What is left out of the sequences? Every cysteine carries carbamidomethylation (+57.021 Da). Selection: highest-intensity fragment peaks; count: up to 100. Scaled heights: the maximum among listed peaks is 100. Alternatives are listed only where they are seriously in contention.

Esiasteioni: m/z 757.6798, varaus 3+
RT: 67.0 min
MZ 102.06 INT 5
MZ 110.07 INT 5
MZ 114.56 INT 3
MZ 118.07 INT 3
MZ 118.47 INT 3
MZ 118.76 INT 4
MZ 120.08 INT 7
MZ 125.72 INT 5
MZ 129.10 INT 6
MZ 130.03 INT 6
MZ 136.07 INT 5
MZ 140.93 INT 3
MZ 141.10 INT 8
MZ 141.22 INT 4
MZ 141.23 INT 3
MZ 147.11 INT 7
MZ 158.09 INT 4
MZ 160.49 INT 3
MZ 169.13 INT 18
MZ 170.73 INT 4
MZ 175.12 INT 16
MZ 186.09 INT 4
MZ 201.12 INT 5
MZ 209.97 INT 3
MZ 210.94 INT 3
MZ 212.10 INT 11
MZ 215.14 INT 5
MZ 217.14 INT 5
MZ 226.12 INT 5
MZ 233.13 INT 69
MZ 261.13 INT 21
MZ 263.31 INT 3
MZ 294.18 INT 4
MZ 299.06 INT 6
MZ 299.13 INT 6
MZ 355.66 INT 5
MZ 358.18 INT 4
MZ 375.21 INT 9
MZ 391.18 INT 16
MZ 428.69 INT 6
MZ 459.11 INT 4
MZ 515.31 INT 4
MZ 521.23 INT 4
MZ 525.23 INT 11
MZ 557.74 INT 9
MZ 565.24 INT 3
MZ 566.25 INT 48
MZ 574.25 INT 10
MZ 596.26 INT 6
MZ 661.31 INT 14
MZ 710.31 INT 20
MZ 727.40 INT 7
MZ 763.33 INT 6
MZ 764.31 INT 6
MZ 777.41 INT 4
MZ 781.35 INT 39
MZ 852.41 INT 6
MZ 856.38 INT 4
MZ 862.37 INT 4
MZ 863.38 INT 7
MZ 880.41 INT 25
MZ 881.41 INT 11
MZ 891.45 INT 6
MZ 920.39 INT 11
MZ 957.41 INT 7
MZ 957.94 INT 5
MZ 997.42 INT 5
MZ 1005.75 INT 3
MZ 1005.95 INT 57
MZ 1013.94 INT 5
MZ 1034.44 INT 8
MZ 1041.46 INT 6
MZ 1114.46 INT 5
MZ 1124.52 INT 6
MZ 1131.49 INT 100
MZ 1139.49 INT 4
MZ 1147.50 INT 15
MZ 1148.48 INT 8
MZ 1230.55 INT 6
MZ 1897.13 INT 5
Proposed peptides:
#1 M[Oxidation]LPPGSADANAVPNSGDYHWR | 90%
Mods: oxidation on M1; Elemental formula: C98H143N29O32S; Monoisotopic mass: 2270.0175 Da; Mass error: +0.0 ppm; Intensity explained: 53%; Cleavages seen: 9 of 20
Interpreted peaks:
y1 +R 175.12
y4 +YHW 661.31
y7 +SGD 920.39
y8 +N 1034.44
y9 +P 1131.49
y9^2 566.25
y10 +V 1230.55
y18^2 957.41
y19^2 +P 1005.95
b2 +M[Oxidation]L 261.13
b3 +P 358.18
b9 856.38
b11 +NA 1041.46
y1-NH3 158.09
y9-NH3 1114.46
y9-NH3^2 557.74
y19-NH3^2 997.42
b3-CH4SO 294.18
a2 233.13
internal AN 186.09
internal PN 212.10
internal PNS 299.13
internal PPGSAD 525.23
immonium H 110.07
immonium Y 136.07

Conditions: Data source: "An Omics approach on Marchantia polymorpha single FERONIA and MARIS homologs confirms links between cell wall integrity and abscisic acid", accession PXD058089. Material from Marchantia polymorpha was analysed. Recorded for this sample: run type: fraction series; material: thallus with rhizoids; pooled conditions: Tak-1, Tak-2, Mpfer-1, Mpmri-1; extract: strong cation exchange fractionation; fraction: SCX fraction 8. Protein cleavage by trypsin. Acquisition details: instrument Q Exactive Plus, fragmentation HCD.